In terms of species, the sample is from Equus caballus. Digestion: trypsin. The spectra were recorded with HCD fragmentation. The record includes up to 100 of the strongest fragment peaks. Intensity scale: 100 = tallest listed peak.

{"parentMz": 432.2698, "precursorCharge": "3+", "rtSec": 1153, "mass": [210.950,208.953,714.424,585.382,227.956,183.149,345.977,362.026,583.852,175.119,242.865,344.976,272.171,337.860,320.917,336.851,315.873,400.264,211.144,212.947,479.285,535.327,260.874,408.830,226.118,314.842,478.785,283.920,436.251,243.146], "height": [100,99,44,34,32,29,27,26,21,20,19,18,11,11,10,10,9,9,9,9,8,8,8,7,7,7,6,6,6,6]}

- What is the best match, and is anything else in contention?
  KPLNKEGKKPR
Certainty: 99%

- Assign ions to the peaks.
  175.119 (y1); 272.171 (y2); 400.264 (y3); 585.382 (y5); 714.424 (y6); 478.785 (y8++); 535.327 (y9++); 583.852 (y10++); 436.251 (b4-NH3)

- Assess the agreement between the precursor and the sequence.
  Since the calculated m/z is 432.2700, the error works out to -0.4 ppm.

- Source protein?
  40S ribosomal protein S6 (RPS6, F6V9Q3), residues 162 to 172 (other genes whose proteins hold it: 1).